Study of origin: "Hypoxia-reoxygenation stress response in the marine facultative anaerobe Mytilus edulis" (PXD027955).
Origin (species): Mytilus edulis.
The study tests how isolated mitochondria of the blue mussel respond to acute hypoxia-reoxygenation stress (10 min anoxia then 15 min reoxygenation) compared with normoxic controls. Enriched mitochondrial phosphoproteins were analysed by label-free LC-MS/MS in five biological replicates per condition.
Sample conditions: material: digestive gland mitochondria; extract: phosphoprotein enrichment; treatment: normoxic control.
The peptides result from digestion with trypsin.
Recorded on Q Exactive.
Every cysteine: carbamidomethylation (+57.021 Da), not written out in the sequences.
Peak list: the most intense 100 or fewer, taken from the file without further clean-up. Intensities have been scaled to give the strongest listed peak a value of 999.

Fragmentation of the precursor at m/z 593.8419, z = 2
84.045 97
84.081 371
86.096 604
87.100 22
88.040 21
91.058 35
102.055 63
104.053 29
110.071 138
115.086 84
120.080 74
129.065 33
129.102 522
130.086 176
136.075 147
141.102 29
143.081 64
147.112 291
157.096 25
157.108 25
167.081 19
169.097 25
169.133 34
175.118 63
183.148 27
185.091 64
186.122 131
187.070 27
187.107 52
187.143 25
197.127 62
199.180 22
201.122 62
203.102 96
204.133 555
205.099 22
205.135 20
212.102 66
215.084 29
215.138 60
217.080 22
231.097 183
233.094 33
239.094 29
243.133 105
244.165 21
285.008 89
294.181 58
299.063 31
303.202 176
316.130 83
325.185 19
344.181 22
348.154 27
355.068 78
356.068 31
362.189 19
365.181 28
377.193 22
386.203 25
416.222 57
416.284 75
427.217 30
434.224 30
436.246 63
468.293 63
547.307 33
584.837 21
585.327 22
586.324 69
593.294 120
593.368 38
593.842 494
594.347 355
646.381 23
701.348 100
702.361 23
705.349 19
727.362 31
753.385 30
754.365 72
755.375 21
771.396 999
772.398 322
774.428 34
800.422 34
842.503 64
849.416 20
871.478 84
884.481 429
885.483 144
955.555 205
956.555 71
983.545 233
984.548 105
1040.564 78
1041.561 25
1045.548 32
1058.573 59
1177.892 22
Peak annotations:
* 147.11 = y(1)
* 204.13 = y(2)
* 303.20 = y(3)
* 416.28 = y(4)
* 468.29 = b(4)
* 771.40 = b(7)
* 386.20 = b(7)²⁺
* 884.48 = b(8)
* 983.55 = b(9)
* 1040.56 = b(10)
* 129.10 = y(1)-H2O
* 130.09 = y(1)-NH3
* 186.12 = y(2)-H2O
* 187.11 = y(2)-NH3
* 702.36 = y(7)-NH3
* 753.39 = b(7)-H2O
* 754.37 = b(7)-NH3
* 377.19 = b(7)-H2O²⁺
* 434.22 = b(8)-NH3²⁺
* 955.56 = a(9)
* 584.84 = precursor-H2O²⁺
* 585.33 = precursor-NH3²⁺
* 593.84 = precursor²⁺
* 157.10 = int(VG)
* 201.12 = int(LS)
* 217.08 = int(TD)
* 84.08 = imm(K-NH3)
* 86.10 = imm(L/I)
* 88.04 = imm(D)
* 87.10 = imm(L/I) 13C
* 205.14 = y(2) 13C
* 594.35 = precursor²⁺ 13C
* 755.38 = b(7)-NH3 13C
* 772.40 = b(7) 13C
* 885.48 = b(8) 13C
* 956.56 = a(9) 13C
* 984.55 = b(9) 13C
* 1041.56 = b(10) 13C
Suggested sequence: RTPLSTDIVGK (firm, 98%)
PTMs: none | Molecular formula: C51H91N15O17 | Theoretical neutral mass: 1185.6717 Da | Matched intensity: 68% | Species: Mytilus edulis | Neutral mass: 1185.669 Da | Residues the ladder does not order: R1-L4, S5-D7